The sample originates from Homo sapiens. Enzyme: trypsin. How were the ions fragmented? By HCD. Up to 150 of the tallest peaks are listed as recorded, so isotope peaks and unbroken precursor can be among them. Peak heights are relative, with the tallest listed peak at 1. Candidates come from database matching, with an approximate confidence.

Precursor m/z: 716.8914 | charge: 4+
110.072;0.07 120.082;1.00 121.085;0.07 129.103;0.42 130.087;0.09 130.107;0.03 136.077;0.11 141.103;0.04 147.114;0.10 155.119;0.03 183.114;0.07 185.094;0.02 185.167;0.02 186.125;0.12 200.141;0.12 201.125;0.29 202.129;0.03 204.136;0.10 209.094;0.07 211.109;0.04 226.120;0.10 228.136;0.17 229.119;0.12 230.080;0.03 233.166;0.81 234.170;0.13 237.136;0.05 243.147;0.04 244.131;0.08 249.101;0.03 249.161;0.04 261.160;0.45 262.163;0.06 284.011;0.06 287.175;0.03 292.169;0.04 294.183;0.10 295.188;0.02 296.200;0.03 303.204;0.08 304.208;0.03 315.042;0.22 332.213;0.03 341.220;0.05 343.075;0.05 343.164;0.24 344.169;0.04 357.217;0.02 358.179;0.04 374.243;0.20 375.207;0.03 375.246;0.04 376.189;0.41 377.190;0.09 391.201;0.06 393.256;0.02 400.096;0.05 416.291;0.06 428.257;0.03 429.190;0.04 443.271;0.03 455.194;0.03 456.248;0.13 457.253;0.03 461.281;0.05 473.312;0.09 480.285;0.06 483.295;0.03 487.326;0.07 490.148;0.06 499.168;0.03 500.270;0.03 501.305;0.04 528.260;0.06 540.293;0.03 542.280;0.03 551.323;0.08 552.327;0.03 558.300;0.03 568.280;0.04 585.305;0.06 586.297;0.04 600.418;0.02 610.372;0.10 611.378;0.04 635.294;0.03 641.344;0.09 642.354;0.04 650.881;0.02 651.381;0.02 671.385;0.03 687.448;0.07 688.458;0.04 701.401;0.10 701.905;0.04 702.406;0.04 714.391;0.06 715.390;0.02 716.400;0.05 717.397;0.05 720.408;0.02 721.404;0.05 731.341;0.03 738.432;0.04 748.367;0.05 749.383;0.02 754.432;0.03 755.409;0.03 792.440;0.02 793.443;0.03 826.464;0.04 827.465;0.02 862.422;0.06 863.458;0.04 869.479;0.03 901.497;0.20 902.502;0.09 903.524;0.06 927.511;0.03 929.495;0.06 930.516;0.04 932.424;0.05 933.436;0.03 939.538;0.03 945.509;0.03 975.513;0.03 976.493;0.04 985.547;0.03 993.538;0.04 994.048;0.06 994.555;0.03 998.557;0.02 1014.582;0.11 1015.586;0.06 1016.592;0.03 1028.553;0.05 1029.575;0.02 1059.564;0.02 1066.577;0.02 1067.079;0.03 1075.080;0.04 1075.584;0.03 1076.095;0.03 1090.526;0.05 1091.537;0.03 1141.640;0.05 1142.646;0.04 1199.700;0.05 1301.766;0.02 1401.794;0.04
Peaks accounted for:
147.114	y1
374.243	y3
473.312	y4
610.372	y5
738.432	y6
901.497	y7
1014.582	y8
1199.700	y10
650.881	y11++
1401.794	y12
701.401	y12++
929.495	y16++
1075.080	y18++
261.160	b2
376.189	b3
129.103	y1-H2O
130.087	y1-NH3
243.147	y2-H2O
244.131	y2-NH3
357.217	y3-NH3
721.404	y6-NH3
1066.577	y18-NH3++
358.179	b3-H2O
585.305	b5-H2O
586.297	b5-NH3
233.166	a2
186.125	int. GK
200.141	int. IN-CO
201.125	int. LD-CO
228.136	int. IN
229.119	int. LD
230.080	int. DN
237.136	int. HV
287.175	int. TGK
292.169	int. YK
341.220	int. INL
343.164	int. DIN
391.201	int. NLY
429.190	int. YQH
456.248	int. LDIN
528.260	int. YQHV
542.280	int. IYQH
110.072	imm H
120.082	imm F
136.077	imm Y
121.085	imm F isotope
130.107	y1-H2O isotope
202.129	int. LD-CO isotope
234.170	a2 isotope
262.163	b2 isotope
344.169	int. DIN isotope
375.246	y3 isotope
377.190	b3 isotope
457.253	int. LDIN isotope
611.378	y5 isotope
651.381	y11++ isotope
701.905	y12++ isotope
702.406	y12++ 2nd isotope
902.502	y7 isotope
1015.586	y8 isotope
1016.592	y8 2nd isotope
1067.079	y18-NH3++ isotope
1075.584	y18++ isotope
1076.095	y18++ 2nd isotope
Peptide candidates:
1. FLDINLYKDNNITTGKIYQHVINK [confident, 99%]
Mods: none
Error: +4.6 ppm
Share of listed intensity explained: 66%
Protein's organism: Homo sapiens
Measured neutral mass: 2863.536 Da
Residues the ladder does not order: F1-L2, I4-L6, Y7-K8, D9-I12, G15-K16, I22-N23